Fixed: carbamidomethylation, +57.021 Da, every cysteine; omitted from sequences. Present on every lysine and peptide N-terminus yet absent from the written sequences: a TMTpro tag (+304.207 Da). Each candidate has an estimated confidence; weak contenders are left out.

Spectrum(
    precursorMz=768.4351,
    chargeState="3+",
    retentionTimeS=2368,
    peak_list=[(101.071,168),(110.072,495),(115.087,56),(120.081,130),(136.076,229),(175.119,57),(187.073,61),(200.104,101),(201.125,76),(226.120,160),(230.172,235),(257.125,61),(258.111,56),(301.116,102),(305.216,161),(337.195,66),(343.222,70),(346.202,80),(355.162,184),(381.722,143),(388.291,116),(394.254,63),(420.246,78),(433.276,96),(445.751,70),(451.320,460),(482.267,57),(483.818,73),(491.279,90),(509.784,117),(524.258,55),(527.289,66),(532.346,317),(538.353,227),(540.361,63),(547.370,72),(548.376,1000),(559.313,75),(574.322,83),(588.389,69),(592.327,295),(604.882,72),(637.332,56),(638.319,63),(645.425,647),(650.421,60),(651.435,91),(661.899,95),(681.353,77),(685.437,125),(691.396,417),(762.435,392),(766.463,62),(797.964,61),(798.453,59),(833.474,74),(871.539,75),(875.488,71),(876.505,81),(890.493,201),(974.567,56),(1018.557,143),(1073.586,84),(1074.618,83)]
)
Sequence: DATVAQQVLSDSVHPK
How sure: firm, 99%
Also possible: none in contention
Mods: only the fixed ones
Formula: C88[13C]14H169N23[15N]4O32
Calculated monoisotopic mass: 2302.2778 Da
Share of listed intensity explained: 49%
Bond coverage: 12 of 15
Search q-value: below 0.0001
Protein: ELMO domain-containing protein 1 (Elmod1, Q3V1U8)
Protein positions: 191-206
Organism: Mus musculus
Observed mass: 2302.283 Da
Peak annotations: y2 (548.376); Imm-H (110.072); y1 (451.320); b4 (691.396); b5 (762.435); b3 (592.327); b6 (890.493); Imm-Q (101.071); cleaved tag (305.216); b7 (1018.557); y3 (685.437); AQ internal (200.104); b2 (491.279); y7 (1073.586); b3-H2O (574.322); b1 (420.246); TV internal (201.125); y5 (871.539); y3++ (343.222); QQ internal (257.125); y12-NH3++ (798.453)

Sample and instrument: The analysed material came from Mus musculus. Chronic restraint stress was used to model depression in mice, and proteins of the medial prefrontal cortex were compared between stressed and control mice by TMT-labelled quantitative proteomics. Differential proteins were analysed for functional enrichment, pointing to synaptic function, autophagy and Wnt2b/beta-catenin signalling. Proteins were cut into peptides with trypsin. Acquired on Orbitrap Fusion Lumos.